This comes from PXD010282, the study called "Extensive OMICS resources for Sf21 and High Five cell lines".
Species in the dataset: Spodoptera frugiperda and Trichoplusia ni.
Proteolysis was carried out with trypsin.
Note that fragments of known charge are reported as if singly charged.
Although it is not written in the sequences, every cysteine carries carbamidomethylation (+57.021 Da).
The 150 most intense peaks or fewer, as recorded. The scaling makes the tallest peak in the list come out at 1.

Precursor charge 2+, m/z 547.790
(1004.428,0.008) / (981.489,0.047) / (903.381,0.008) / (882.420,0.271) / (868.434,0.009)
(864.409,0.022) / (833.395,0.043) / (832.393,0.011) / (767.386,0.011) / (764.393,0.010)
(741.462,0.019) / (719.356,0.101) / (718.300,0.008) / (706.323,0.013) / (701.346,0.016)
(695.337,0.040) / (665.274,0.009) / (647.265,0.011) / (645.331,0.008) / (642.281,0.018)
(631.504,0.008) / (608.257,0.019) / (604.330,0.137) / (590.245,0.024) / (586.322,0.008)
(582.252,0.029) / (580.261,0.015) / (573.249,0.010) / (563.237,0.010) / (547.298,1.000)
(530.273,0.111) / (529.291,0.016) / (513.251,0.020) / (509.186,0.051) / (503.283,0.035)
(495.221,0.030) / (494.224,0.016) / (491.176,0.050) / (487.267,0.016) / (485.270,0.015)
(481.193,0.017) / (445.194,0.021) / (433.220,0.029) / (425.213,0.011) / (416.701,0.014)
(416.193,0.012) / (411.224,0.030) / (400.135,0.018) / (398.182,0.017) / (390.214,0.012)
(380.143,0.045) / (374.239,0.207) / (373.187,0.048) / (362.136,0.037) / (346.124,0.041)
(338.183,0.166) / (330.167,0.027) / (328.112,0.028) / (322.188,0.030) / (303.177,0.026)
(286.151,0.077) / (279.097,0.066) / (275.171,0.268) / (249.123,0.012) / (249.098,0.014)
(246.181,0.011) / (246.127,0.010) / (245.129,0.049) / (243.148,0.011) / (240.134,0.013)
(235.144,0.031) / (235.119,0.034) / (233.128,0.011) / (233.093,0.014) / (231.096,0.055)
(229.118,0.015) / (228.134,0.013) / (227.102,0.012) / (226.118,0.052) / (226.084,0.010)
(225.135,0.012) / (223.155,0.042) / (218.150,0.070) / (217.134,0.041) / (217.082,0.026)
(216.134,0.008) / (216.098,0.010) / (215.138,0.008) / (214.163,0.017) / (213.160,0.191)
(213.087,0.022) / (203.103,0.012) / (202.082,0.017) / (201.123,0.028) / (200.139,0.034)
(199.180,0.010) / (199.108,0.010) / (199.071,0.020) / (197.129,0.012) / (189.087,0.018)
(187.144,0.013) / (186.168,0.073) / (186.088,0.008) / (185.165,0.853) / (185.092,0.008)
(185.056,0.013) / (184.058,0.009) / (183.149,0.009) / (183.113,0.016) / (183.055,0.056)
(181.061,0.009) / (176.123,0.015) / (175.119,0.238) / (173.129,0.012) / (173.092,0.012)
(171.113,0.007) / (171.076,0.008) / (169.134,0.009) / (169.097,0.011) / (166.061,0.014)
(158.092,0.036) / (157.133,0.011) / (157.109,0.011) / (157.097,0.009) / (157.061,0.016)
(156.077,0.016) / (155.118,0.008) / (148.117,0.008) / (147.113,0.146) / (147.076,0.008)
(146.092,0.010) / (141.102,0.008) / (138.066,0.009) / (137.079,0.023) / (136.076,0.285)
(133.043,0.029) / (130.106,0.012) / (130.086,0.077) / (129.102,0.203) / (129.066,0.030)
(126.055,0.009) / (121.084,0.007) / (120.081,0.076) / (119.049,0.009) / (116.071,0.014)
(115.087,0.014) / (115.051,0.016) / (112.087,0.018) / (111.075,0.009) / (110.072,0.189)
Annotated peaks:
147.113: y1
218.150: y2
275.171: y3
374.239: y4
503.283: y5
604.330: y6
719.356: y7
882.420: y8
981.489: y9
213.160: b2
129.102: y1-H2O
130.086: y1-NH3
200.139: y2-H2O
201.123: y2-NH3
485.270: y5-H2O
586.322: y6-H2O
701.346: y7-H2O
864.409: y8-H2O
185.165: a2
129.066: internal GA
157.097: internal VG
189.087: internal DT-CO
199.071: internal DT-H2O
203.103: internal TE-CO
213.087: internal TE-H2O
217.082: internal DT
228.134: internal VGA
229.118: internal EV
231.096: internal TE
279.097: internal YD
328.112: internal DTE-H2O
330.167: internal TEV
346.124: internal DTE
362.136: internal YDT-H2O
380.143: internal YDT
445.194: internal DTEV
509.186: internal YDTE
136.076: immonium Y
130.106: y1-H2O iso1
137.079: immonium Y iso1
148.117: y1 iso1
186.168: a2 iso1
214.163: b2 iso1
First choice: IVYDTEVGAK
Probability: 0.99
Modifications: none
Theoretical neutral mass: 1093.5655 Da
Intensity explained: 51%
Bond coverage: 9 of 9
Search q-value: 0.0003
Measured neutral mass: 1093.565 Da
Residues the ladder does not order: none